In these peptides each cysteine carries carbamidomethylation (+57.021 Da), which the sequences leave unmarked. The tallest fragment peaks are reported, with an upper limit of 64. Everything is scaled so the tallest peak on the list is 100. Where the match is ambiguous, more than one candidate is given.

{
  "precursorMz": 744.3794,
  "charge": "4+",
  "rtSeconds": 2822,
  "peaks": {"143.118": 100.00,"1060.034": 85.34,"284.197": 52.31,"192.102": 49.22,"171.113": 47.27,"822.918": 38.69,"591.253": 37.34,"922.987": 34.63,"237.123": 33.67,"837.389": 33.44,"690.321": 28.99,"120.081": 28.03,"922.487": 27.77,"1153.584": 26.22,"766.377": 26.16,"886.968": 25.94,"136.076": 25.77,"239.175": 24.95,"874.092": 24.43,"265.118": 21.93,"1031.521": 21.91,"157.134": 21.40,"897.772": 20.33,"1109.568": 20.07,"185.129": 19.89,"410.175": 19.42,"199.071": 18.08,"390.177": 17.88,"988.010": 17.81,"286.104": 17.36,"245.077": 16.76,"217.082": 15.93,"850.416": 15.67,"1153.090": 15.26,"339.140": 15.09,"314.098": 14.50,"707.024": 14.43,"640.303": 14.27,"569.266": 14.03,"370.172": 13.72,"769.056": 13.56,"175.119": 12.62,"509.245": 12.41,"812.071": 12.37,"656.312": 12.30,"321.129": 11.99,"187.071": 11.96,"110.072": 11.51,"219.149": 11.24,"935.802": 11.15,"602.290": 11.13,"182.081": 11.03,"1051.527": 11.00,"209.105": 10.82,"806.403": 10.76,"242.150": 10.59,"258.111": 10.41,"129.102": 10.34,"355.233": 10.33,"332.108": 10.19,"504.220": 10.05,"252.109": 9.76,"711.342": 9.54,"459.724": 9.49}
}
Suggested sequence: GILAADESVGSMAKRLSQIGVENTEENR 0.98
Modified residues: none
Chemical formula: C122H208N38O46S
Precursor error: +2.0 ppm
Share of listed intensity explained: 58%
Backbone bonds with an ion: 14 of 27
Neutral mass: 2973.488 Da
Order not fixed by the main ion series: G1-I2, R15-N27
Annotated peaks: 143.118: a2, 157.134: int. LA-28, 171.113: b2, 175.119: y1, 185.129: int. LA, 187.071: int. AD, 199.071: int. ES-18, 217.082: int. ES, 242.150: int. QI, 245.077: int. DE, 258.111: int. AAD, 284.197: b3, 314.098: int. DES-18, 332.108: int. DES, 355.233: b4, 707.024: y19^3, 769.056: y21^3, 812.071: y22^3, 822.918: y14^2, 850.416: y23^3, 874.092: y24^3, 886.968: y15^2, 897.772: y25^3, 922.487: y16^2, 922.987: y16^2 13C, 988.010: y17^2, 1031.521: y18^2, 1051.527: y19-17^2, 1060.034: y19^2, 1109.568: y20^2, 1153.090: y21^2, 1153.584: y21^2 13C

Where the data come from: The material is from Homo sapiens. Protease used: trypsin. Precursor fragmentation: HCD.